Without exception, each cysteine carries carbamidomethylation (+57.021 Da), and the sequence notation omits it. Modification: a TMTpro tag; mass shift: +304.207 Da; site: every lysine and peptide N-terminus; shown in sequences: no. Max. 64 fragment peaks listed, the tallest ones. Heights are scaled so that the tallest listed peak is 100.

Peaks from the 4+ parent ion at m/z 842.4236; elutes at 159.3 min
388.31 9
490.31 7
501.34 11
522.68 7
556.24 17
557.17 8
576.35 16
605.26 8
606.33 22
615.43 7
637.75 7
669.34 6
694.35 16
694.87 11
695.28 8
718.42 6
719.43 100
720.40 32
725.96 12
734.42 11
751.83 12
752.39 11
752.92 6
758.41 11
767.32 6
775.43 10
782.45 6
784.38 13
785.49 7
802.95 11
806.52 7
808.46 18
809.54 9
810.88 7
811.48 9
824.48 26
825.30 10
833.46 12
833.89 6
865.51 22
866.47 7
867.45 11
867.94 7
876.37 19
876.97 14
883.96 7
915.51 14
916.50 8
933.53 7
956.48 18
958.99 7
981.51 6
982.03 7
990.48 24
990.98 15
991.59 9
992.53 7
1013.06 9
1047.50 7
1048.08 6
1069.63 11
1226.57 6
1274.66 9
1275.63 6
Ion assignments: 808.46: y4 | 865.51: y5 +G | 725.96: y10(2+) | 775.43: y11(2+) +V | 876.37: y13(2+) +SD | 990.48: y15(2+) +DL | 1226.57: y19(2+) | 606.33: b3 +DGE | 719.43: b4 +L | 915.51: b6 +PV | 1274.66: b9 +EDD | 958.99: b15(2+) | 867.45: y13-18(2+) | 981.51: y15-18(2+) | 720.40: b4 13C | 809.54: y4 13C | 866.47: y5 13C | 916.50: b6 13C | 1275.63: b9 13C
Proposed peptides:
- DGELPVEDDIDLSDVELDDLGKDEL [0.99]
PTMs: only the fixed ones | Formula: C132[13C]14H234N28[15N]4O57 | Calculated mass: 3365.6747 Da | Error: -2.8 ppm | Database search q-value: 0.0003 | From protein: Protein disulfide-isomerase A6 (PDIA6, Q15084) | Species: Homo sapiens | Precursor neutral mass: 3365.665 Da | Order taken from the database: D1-E3, P5-V6, E7-D9, D11-L12, S13-D14, E16-L20, K22-L25

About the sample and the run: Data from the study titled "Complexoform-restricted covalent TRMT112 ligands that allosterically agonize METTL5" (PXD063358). The analysed material came from Homo sapiens. Sample details: strain: Ramos; material: cells; extract: streptavidin enrichment of probe-labelled proteins (protein-directed ABPP); method: TMT multiplex, MS3, Orbitrap; multiplexed conditions: DMSO or competitors FWG-1A, FWG-1B, FWG-2A, FWG-2B (50 µM, 3 h) followed by alkyne probes FWG-3A, FWG-3B, FWG-4A, FWG-4B (10 µM, 1 h); fraction: 03. Protease used: trypsin. These are CID spectra. Fragment masses are of low resolution, good to about 0.5 m/z.